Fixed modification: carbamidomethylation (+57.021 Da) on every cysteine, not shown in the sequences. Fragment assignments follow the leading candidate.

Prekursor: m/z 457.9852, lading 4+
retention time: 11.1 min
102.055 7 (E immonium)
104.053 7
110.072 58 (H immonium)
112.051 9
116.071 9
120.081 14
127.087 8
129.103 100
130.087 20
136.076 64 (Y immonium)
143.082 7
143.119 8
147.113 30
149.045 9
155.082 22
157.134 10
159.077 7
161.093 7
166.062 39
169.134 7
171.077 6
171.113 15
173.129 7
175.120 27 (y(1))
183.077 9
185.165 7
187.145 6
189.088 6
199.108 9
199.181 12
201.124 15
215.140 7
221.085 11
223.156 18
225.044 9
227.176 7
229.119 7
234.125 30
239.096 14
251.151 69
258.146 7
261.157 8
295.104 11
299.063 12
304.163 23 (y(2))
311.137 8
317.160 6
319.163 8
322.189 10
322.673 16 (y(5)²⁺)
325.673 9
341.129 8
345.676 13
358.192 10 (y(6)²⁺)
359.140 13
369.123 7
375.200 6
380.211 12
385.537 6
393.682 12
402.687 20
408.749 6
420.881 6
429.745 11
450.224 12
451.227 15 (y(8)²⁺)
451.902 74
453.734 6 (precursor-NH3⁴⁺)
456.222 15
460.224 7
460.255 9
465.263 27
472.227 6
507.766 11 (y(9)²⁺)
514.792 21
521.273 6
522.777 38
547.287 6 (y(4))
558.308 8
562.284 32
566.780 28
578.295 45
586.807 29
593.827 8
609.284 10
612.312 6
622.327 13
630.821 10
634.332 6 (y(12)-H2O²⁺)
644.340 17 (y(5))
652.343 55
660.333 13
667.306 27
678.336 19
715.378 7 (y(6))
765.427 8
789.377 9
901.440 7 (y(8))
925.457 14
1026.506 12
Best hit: YKDHGTIIADAPKDER
Estimated confidence: probable
Modifications: none
Molecular formula: C79H125N23O27
Precursor error: +0.1 ppm
Intensity explained: 17%
Bond coverage: 7 of 15
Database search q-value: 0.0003
Observed mass: 1827.912 Da

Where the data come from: Experimental condition: organism: mouse cecal microbiota; treatment: 100% U-13C glucose labelling; medium: deoxygenated M9 medium with 0.3 g/L sodium thioglycolate; setting: anaerobic incubation. The digesting enzyme was trypsin. Instrument: Orbitrap Fusion Lumos (fragmentation by HCD).